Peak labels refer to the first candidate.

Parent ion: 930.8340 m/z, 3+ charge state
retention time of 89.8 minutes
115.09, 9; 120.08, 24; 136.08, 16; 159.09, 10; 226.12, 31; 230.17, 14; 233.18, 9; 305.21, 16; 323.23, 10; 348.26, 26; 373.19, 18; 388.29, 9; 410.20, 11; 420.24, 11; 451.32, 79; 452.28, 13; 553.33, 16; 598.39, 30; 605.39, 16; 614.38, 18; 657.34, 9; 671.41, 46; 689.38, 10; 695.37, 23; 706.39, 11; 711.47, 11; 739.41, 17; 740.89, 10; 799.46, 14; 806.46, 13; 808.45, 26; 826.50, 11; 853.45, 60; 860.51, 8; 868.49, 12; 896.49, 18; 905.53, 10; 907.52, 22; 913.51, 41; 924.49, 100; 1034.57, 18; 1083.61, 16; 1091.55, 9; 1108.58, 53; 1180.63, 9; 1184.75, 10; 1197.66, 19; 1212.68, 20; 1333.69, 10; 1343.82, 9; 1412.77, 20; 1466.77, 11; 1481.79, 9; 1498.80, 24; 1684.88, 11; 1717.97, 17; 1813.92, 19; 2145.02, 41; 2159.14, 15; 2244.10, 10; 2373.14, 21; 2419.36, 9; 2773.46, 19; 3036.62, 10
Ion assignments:
- 451.32: y(1) +K[TMTpro]
- 614.38: y(2) +Y
- 671.41: y(3) +G
- 799.46: y(4) +Q
- 913.51: y(5) +N
- 1083.61: y(7) +GI
- 1197.66: y(8) +N
- 452.28: b(1) +[TMTpro]-F
- 553.33: b(2) +T
- 739.41: b(3) +W
- 853.45: b(4) +N
- 924.49: b(5) +A
- 1108.58: b(7) +PS
- 1333.69: b(9) +PQ
- 1180.63: y(8)-NH3
- 1091.55: b(7)-NH3
- 896.49: a(5)
- 226.12: internal PQ
- 373.19: internal PQF
- 410.20: internal PSPQ
- 657.34: internal PQFING
- 120.08: imm(F)
- 136.08: imm(Y)
- 159.09: imm(W)
- 305.21: intact tag
Proposed sequence: [TMTpro]-FTWNAPSPQFINGINQGYK[TMTpro] 99%
Modifications: a TMTpro tag on the N-terminus and a TMTpro tag on K19
Calculated mass: 2789.4786 Da
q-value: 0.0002
Protein: Sidekick cell adhesion molecule 2 (Sdk2, A0A0G2K999)
Position in protein: 813-831
Organism: Rattus norvegicus
Order not shown by the fragments: P6-S7, P8-Q9, F10-I11, G13-I14

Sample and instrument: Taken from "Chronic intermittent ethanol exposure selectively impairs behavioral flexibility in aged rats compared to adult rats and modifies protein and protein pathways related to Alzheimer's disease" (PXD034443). Sample origin: Rattus norvegicus. The sample: material: hippocampus; time: aged (70 weeks old at start); tmt mix: ethanol gavage and water gavage rats; fraction: 20. Proteins were cut into peptides with trypsin. Instrument used: Q Exactive HF.